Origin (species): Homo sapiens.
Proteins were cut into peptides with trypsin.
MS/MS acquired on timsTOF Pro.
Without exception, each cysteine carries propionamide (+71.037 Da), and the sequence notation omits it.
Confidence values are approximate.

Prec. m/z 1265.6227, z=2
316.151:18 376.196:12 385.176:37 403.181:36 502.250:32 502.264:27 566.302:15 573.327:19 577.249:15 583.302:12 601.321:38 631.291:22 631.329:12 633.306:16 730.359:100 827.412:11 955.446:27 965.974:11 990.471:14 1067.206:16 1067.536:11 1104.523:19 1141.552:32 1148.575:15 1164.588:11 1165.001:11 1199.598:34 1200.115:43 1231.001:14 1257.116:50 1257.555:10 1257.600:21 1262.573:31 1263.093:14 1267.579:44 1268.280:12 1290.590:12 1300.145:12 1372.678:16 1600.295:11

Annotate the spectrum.
577.249 is y5+, 955.446 is y8+, 1141.552 is y10+, 403.181 is b4+, 502.250 is b5+, 601.321 is b6+, 730.359 is b7+, 827.412 is b8+, 990.471 is b9+, 1104.523 is b10+, 1148.575 is b21++, 385.176 is b4-H2O+, 583.302 is b6-H2O+, 1372.678 is b13-NH3+, 573.327 is a6+, 1257.116 is parent-NH3++, 316.151 is int DTV

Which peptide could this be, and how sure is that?
VSDTVVEPYNATLSVHQLVENTD, very high

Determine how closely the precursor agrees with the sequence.
Calculated m/z: 1265.6190; error: +2.9 ppm.

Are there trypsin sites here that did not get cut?
Missed cleavages: none.